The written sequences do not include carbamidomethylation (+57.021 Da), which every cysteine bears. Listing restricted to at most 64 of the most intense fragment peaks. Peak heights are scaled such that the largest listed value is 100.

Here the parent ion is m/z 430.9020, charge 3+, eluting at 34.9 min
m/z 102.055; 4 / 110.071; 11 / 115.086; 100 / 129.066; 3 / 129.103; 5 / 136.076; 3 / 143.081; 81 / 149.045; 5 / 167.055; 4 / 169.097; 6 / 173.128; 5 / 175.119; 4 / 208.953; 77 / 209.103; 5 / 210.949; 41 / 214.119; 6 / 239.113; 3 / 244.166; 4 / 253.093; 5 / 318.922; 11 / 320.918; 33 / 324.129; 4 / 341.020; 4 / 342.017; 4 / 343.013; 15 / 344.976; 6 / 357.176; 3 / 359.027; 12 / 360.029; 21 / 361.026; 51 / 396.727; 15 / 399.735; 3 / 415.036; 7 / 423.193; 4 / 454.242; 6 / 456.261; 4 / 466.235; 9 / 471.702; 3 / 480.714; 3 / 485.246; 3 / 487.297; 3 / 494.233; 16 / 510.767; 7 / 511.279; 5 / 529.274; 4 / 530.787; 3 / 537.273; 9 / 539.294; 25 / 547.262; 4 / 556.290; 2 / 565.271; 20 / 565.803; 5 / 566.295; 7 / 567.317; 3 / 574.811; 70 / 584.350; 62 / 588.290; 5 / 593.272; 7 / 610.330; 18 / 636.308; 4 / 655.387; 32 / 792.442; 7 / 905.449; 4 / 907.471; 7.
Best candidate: AAAGLDHAPSRPK 99%
Modified residues: none; Formula: C55H91N19O17; Precursor error: +0.1 ppm; Intensity explained: 54%; Source protein: IclR family transcriptional regulator (pRL100414, Q1M792); Position in protein: 247-259; Precursor neutral mass: 1289.684 Da; Order not shown by the fragments: G4-L5, S10-R11, P12-K13
Fragment assignments: 110.071 = imm(H), 115.086 = a(2), 129.066 = internal AG, 129.103 = y(1)-H2O, 143.081 = b(2), 169.097 = internal AP, 209.103 = internal HA, 214.119 = b(3), 244.166 = y(2), 253.093 = internal DH, 324.129 = internal DHA, 357.176 = internal AGLD, 396.727 = y(7)^2, 454.242 = y(8)^2, 487.297 = y(4), 539.294 = y(10)^2, 565.803 = y(11)-H2O^2, 566.295 = y(11)-NH3^2, 574.811 = y(11)^2, 584.350 = y(5), 610.330 = y(12)^2, 636.308 = b(7), 655.387 = y(6), 792.442 = y(7), 907.471 = y(8)

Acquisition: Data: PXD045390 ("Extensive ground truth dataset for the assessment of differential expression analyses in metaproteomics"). Digestion: trypsin. The measurements used Orbitrap Exploris 480 as the mass spectrometer and HCD for fragmentation.